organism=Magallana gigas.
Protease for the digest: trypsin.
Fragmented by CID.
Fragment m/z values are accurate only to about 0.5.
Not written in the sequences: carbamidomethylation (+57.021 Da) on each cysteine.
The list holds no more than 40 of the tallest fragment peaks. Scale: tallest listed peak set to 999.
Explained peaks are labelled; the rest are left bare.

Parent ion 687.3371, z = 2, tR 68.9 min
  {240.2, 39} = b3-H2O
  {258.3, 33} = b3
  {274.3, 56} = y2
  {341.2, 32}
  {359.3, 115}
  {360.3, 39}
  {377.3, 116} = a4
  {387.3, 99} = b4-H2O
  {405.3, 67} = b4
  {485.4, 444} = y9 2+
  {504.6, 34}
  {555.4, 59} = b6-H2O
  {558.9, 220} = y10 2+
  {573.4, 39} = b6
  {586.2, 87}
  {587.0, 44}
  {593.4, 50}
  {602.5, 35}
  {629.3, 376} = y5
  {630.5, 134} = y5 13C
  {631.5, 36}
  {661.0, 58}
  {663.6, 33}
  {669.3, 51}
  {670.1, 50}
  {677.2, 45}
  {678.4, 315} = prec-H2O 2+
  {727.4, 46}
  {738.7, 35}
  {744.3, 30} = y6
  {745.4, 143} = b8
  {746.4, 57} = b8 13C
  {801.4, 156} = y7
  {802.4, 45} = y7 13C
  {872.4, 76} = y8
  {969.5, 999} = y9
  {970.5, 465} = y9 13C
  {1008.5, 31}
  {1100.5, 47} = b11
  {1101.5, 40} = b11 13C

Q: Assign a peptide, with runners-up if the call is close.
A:
  LGSFPAGDPEEVR (confidence 99%)

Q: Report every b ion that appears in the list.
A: b3, b4, b6, b8 and b11.